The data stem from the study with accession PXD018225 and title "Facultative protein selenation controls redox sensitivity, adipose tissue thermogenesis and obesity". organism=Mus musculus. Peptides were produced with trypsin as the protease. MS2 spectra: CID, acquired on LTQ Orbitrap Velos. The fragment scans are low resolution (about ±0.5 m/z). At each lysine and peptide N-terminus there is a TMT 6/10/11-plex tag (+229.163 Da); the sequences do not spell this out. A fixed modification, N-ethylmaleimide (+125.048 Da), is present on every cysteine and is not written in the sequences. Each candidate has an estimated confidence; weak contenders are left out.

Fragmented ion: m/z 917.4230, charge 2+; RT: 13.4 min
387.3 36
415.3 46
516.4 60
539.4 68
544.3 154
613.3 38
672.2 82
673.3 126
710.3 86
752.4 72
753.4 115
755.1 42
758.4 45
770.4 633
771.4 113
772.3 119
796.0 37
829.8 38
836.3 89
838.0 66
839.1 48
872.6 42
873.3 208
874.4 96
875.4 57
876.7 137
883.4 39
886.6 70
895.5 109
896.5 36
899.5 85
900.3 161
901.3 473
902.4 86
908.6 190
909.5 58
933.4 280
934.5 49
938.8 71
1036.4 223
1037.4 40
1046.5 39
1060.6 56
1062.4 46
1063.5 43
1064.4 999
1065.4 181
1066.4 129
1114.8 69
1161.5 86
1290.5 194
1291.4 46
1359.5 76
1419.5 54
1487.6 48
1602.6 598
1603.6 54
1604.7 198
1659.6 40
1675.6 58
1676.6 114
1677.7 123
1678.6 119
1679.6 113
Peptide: GQECEYPPTQDGR
Chance of being right: 0.99
Calculated monoisotopic mass: 1832.8202 Da | Explained intensity: 67% | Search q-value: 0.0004 | Protein: Methionine aminopeptidase 2 (Metap2, O08663) | Taxon: Mus musculus | Measured neutral mass: 1832.831 Da | Residues the ladder does not order: G1-Q2, P8-T9
Assignments: y6+ (673.3); y7+ (770.4); y8+ (933.4); y9+ (1062.4); y10+ (1290.5); y11+ (1419.5); y11++ (710.3); b2+ (415.3); b3+ (544.3); b4+ (772.3); b5+ (901.3); b6+ (1064.4); b7+ (1161.5); b9+ (1359.5); b10+ (1487.6); b11+ (1602.6); b12+ (1659.6); y7-H2O+ (752.4); b5-H2O+ (883.4); b6-H2O+ (1046.5); a2+ (387.3); a5+ (873.3); a6+ (1036.4); prec-H2O++ (908.6); y7+ 13C (771.4); b5+ 13C (902.4); y8+ 13C (934.5); b6+ 13C (1065.4); y10+ 13C (1291.4); b11+ 13C (1603.6)